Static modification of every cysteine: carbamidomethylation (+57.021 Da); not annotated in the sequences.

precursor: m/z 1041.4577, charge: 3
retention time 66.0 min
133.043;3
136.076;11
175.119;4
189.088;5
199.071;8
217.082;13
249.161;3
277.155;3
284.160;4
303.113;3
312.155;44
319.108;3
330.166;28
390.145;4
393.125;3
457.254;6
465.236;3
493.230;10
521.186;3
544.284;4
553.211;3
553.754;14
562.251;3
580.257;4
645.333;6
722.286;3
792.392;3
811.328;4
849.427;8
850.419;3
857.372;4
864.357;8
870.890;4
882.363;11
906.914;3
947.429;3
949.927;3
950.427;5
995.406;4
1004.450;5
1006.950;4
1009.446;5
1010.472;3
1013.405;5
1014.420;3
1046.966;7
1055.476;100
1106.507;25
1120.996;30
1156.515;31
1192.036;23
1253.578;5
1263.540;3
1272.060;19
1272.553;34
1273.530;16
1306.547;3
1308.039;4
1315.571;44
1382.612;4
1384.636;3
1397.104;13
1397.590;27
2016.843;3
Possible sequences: {"DTLYSCAAMPNSASRDEFPCGFTSPANR": "confident, 99%"}
Theoretical neutral mass: 3121.3328 Da
Error: +5.9 ppm
Matched intensity: 87%
Bond coverage: 21 of 27
From protein: Dedicator of cytokinesis protein 11 (DOCK11, Q5JSL3)
Position in protein: 1185-1212
Neutral mass: 3121.351 Da
Annotated peaks:
133.043;3 "imm(C(cam))"
136.076;11 "imm(Y)"
175.119;4 "y1"
189.088;5 "a2"
199.071;8 "b2-H2O"
217.082;13 "b2"
249.161;3 "int(LY-CO)"
277.155;3 "int(LY)"
284.160;4 "unknown"
303.113;3 "int(CAA)"
312.155;44 "b3-H2O"
319.108;3 "int(SCA)"
330.166;28 "b3"
390.145;4 "int(SCAA)"
393.125;3 "unknown"
457.254;6 "y4"
465.236;3 "a4"
493.230;10 "b4"
521.186;3 "unknown"
544.284;4 "y5"
553.211;3 "unknown"
553.754;14 "y10^2"
562.251;3 "b5-H2O"
580.257;4 "b5"
645.333;6 "y6"
722.286;3 "b6-H2O"
792.392;3 "y7"
811.328;4 "b7"
849.427;8 "y8"
850.419;3 "unknown"
857.372;4 "unknown"
864.357;8 "b8-H2O"
870.890;4 "y15^2"
882.363;11 "b8"
906.914;3 "unknown"
947.429;3 "unknown"
949.927;3 "y17^2"
950.427;5 "y17^2 13C"
995.406;4 "b9-H2O"
1004.450;5 "unknown"
1006.950;4 "y18^2"
1009.446;5 "y9"
1010.472;3 "unknown"
1013.405;5 "b9"
1014.420;3 "unknown"
1046.966;7 "y19-NH3^2"
1055.476;100 "y19^2"
1106.507;25 "y10"
1120.996;30 "y20^2"
1156.515;31 "y21^2"
1192.036;23 "y22^2"
1253.578;5 "y11"
1263.540;3 "y23-NH3^2"
1272.060;19 "y23^2"
1272.553;34 "y23^2 13C"
1273.530;16 "unknown"
1306.547;3 "y24-H2O^2"
1308.039;4 "unknown"
1315.571;44 "y24^2"
1382.612;4 "y12"
1384.636;3 "unknown"
1397.104;13 "y25^2"
1397.590;27 "unknown"
2016.843;3 "b18"

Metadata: Taxonomy: Homo sapiens. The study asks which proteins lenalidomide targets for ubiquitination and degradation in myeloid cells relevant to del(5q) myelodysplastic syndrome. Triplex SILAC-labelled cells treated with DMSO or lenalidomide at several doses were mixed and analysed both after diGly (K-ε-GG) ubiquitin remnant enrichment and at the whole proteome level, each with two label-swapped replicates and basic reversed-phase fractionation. Proteolysis was carried out with trypsin. Ions fragmented via HCD.